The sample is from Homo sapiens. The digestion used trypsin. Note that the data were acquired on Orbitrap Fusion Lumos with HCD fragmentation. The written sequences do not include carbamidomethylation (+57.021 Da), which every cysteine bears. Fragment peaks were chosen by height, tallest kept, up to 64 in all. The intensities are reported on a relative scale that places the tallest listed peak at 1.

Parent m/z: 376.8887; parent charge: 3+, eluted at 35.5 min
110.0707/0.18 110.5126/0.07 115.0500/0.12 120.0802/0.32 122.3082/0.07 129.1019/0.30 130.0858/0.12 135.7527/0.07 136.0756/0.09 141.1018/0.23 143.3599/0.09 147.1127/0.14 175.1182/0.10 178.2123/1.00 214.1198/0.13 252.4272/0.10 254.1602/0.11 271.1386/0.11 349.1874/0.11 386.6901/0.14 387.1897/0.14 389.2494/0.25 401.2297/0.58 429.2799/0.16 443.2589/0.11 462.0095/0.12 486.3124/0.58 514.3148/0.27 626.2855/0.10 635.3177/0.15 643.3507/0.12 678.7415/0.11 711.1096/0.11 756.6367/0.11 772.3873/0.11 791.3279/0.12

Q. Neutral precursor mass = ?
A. In daltons, 1127.644, from (m/z − 1.00728) × 3.

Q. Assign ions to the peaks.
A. 147.1127 y1; 389.2494 y2; 486.3124 y3; 254.1602 b2; 401.2297 b3; 514.3148 b4; 643.3507 b5; 129.1019 y1-H2O; 130.0858 y1-NH3; 120.0802 Imm-F

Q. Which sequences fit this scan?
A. RPFLEPK[GG]K
Certainty: very high
Other possibilities: nothing close

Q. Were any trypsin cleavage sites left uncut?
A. No.

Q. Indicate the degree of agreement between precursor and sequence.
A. That is an error of -0.8 ppm, since the calculated m/z is 376.8890.

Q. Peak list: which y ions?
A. y1, y2 and y3.